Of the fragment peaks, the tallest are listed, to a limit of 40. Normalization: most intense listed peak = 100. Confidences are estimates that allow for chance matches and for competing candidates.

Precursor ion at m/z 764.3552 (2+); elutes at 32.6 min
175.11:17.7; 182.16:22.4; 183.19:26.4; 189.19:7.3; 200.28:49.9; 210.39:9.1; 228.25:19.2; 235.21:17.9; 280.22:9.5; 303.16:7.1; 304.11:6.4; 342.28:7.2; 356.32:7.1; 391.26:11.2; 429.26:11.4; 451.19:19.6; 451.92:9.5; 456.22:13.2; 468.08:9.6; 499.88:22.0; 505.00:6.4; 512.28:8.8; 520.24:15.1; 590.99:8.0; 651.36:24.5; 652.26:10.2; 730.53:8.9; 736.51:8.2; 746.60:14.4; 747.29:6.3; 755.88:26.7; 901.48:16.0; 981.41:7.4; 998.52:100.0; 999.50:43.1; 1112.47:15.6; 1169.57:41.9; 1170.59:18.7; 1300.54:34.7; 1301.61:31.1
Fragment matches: y1 = 175.11 | a2 = 200.28 | b2 = 228.25 | b3-NH3 = 342.28 | y3 = 391.26 | y7²⁺ = 451.19 | y8²⁺ = 499.88 | b9²⁺ = 505.00 | b5-H2O = 512.28 | y4 = 520.24 | y5 = 651.36 | y5 iso1 = 652.26 | y7 = 901.48 | y8-NH3 = 981.41 | y8 = 998.52 | y8 iso1 = 999.50 | y9 = 1112.47 | y10 = 1169.57 | y10 iso1 = 1170.59 | y11 = 1300.54 | y11 iso1 = 1301.61
Ranked matches:
- QVMGNPHIMESER (prob. 0.99)
Calculated mass: 1526.6970 Da
Mass error: -0.7 ppm
Explained intensity: 69%
Bond coverage: 9 of 12
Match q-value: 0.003
Source protein: Phycobilisome linker polypeptide (C7K08_00720, A0A2P7EIA9)
Location: 309-321

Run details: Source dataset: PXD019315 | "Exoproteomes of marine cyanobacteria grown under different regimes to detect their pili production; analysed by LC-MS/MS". Sample from Synechococcus sp. The sample: strain: WH7803; genotype: wild type; medium: ASW medium. The sample was digested using trypsin. The instrument in this experiment was Orbitrap Fusion; ions were fragmented by HCD. Low-resolution MS/MS; allow 0.5 m/z on fragment masses.